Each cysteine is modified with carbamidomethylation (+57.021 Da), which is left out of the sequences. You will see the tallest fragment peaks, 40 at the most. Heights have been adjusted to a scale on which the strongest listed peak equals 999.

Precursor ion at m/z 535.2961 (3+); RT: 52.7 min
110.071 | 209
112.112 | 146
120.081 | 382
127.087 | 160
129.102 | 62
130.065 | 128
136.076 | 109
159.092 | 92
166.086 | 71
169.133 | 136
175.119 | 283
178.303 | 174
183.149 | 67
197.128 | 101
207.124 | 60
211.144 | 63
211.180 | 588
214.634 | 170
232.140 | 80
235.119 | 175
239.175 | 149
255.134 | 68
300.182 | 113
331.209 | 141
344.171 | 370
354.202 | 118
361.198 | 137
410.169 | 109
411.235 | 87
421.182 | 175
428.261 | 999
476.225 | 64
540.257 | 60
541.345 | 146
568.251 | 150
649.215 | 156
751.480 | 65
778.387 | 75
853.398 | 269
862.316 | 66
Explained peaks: 175.119: y1 +R | 232.140: y2 +G | 331.209: y3 +V | 428.261: y4 +P | 214.634: y4^2 | 541.345: y5 +I | 751.480: y7 +PL | 853.398: b7 | 411.235: y4-NH3 | 169.133: PV-CO internal | 183.149: PL-CO internal | 197.128: PV internal | 207.124: PH-CO internal | 211.144: PL internal | 235.119: PH internal | 421.182: PHAD internal | 568.251: PHADF internal | 110.071: immonium H | 120.081: immonium F | 159.092: immonium W
Top hit: VWPHADFPLIPVGR
Confidence: probable, 90%
Competing matches: nothing close
Precursor error: -0.4 ppm; Cleavages seen: 6 of 13; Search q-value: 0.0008; Source protein: Catalase (O3P69_008712, D0EVW7); Location: 298-311; Taxon: Scylla paramamosain

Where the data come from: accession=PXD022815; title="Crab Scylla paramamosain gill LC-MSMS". In terms of species, the sample is from Scylla paramamosain. Digested with trypsin. How were the spectra acquired? On Orbitrap Fusion Lumos, using HCD.